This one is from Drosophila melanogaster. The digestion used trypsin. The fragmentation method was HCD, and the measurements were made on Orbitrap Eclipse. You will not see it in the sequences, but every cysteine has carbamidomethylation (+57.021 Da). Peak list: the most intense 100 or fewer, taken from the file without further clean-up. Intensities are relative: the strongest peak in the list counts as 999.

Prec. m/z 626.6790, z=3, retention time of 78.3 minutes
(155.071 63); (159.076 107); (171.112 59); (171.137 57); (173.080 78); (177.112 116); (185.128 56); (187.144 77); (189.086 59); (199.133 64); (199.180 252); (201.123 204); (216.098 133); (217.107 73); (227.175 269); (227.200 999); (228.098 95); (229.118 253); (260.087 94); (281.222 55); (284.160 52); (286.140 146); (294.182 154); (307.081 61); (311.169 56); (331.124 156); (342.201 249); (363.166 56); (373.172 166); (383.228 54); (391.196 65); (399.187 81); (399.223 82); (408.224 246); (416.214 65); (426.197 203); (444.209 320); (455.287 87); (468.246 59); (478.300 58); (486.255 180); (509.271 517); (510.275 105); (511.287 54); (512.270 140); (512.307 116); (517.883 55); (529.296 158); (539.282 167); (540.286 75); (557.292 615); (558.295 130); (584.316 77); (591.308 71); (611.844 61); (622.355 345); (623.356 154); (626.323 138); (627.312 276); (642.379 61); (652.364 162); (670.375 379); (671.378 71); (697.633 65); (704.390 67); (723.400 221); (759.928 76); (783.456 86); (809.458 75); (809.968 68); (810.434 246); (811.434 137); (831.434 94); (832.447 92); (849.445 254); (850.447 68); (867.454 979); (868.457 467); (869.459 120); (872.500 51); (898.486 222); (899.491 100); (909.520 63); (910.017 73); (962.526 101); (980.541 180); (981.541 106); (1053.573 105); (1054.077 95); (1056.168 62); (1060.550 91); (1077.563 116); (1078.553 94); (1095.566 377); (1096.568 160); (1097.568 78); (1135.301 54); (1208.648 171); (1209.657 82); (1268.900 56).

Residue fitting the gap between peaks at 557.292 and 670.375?
The residue mass of leucine or isoleucine (L/I) is 113.084, which matches the gap of 113.083.

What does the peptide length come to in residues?
18 residues long.

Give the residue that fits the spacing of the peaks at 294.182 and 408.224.
With a residue mass of 114.043, asparagine (N) matches the gap of 114.042.

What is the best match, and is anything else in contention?
ASGDLIIIDLGSTLTNFK 0.99

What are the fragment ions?
159.076 b2 | 171.112 int LG | 189.086 int ST | 199.180 int LI-CO | 201.123 int DL-CO | 216.098 b3 | 227.175 int LI | 229.118 int DL | 260.087 int SGD | 286.140 int GDL | 294.182 y2 | 331.124 b4 | 342.201 int DLI | 363.166 int TNF | 373.172 int SGDL | 391.196 y3-NH3 | 399.223 int GDLI | 408.224 y3 | 416.214 a5 | 426.197 b5-H2O | 444.209 b5 | 455.287 int DLII | 509.271 y4 | 510.275 y4+i | 529.296 a6 | 539.282 b6-H2O | 540.286 b6-H2O+i | 557.292 b6 | 558.295 b6+i | 622.355 y5 | 623.356 y5+i | 642.379 a7 | 652.364 b7-H2O | 670.375 b7 | 671.378 b7+i | 723.400 y6 | 783.456 b8 | 810.434 y7 | 811.434 y7+i | 849.445 y8-H2O | 850.447 y8-H2O+i | 867.454 y8 | 868.457 y8+i | 869.459 y8+2i | 898.486 b9 | 899.491 b9+i | 962.526 y9-H2O | 980.541 y9 | 981.541 y9+i | 1077.563 y10-H2O | 1095.566 y10 | 1096.568 y10+i | 1097.568 y10+2i | 1208.648 y11 | 1209.657 y11+i